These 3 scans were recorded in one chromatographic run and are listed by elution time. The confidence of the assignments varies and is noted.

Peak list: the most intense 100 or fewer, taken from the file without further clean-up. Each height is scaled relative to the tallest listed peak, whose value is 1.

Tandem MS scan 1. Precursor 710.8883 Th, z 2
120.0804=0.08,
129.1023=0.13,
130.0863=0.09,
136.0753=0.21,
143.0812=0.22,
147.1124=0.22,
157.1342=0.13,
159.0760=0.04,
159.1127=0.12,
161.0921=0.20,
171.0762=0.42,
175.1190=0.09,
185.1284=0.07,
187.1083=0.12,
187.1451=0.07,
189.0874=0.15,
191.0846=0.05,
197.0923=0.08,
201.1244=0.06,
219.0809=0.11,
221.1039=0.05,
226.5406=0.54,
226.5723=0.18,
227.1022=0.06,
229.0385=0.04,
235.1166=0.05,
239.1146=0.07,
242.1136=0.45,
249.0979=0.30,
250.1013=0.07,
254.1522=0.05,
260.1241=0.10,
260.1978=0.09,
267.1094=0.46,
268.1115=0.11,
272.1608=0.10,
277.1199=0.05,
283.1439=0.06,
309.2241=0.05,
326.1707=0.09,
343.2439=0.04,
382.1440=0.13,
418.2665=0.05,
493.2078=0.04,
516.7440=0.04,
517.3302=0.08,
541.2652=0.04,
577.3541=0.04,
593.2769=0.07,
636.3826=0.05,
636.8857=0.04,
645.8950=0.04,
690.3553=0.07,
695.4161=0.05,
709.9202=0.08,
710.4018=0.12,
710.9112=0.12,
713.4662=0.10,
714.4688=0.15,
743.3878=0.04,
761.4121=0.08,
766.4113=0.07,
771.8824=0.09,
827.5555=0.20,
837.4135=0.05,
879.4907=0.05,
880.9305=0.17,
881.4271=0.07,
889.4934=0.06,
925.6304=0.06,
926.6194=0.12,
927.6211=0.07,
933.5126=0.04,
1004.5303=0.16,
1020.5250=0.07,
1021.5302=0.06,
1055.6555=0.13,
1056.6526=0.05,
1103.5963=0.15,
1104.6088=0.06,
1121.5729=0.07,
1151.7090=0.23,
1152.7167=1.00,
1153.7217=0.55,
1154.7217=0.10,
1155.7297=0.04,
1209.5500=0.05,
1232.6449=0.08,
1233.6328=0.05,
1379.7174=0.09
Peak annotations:
147.1124: y1 +K
418.2665: y4 +IAS
933.5126: y9
1020.5250: y10 +S
1121.5729: y11 +T
187.1083: b2 +SV
129.1023: y1-H2O
130.0863: y1-NH3
761.4121: y7-H2O
159.1127: a2
120.0804: imm(F)
1021.5302: y10 M+1
Putative peptide: SVLTSGPVDFIASK
Confidence in the match: very likely
Not ruled out: none in contention
Probable co-eluting peptide: STAISMYFEVDKEDVSAIK [z=3] - b2 189.0874, b3 260.1241, y2 260.1978, y5 517.3302, y8 889.4934, y9 1004.5303, y10 1103.5963

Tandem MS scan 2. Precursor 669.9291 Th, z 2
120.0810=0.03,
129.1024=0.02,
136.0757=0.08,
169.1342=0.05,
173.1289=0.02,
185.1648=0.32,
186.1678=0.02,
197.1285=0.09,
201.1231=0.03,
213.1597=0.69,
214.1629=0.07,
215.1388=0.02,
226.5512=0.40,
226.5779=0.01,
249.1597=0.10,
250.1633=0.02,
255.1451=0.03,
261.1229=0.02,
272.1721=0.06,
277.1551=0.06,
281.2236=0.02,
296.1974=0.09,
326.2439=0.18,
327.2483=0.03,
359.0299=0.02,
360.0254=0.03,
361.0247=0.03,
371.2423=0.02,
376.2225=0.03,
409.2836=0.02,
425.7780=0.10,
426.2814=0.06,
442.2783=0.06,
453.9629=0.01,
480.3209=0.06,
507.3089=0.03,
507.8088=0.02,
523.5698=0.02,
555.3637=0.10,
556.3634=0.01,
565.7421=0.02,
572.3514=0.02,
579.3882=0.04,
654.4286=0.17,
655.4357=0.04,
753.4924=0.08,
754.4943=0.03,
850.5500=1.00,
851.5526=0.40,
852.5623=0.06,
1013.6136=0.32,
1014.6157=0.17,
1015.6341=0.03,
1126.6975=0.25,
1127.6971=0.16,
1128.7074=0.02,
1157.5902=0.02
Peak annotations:
272.1721: y2 +PR
371.2423: y3 +V
442.2783: y4 +A
555.3637: y5 +I
654.4286: y6 +V
1126.6975: y10
213.1597: b2 +IV
572.3514: b5 +VYP
255.1451: y2-NH3
185.1648: a2
326.2439: internal-IVI
136.0757: imm(Y)
186.1678: a2 M+1
214.1629: b2 M+1
327.2483: internal-IVI M+1
556.3634: y5 M+1
655.4357: y6 M+1
1127.6971: y10 M+1
1128.7074: y10 M+2
Putative peptide: IVVYPIVIAVPR
Confidence in the match: very likely
Not ruled out: none in contention

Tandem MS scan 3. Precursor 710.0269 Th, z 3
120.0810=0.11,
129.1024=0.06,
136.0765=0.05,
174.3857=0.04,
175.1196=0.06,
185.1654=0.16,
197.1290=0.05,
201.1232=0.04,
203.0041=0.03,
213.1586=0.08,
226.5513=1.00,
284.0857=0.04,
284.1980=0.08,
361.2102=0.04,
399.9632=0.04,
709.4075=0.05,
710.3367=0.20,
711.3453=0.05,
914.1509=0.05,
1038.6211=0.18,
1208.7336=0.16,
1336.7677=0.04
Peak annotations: nothing assigned
Putative peptide: none found

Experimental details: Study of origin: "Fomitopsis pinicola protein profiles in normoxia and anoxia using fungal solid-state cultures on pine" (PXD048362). Taxonomy: Fomitopsis pinicola. Peptides were produced with trypsin as the protease. Mass spectrometer: Orbitrap Exploris 480.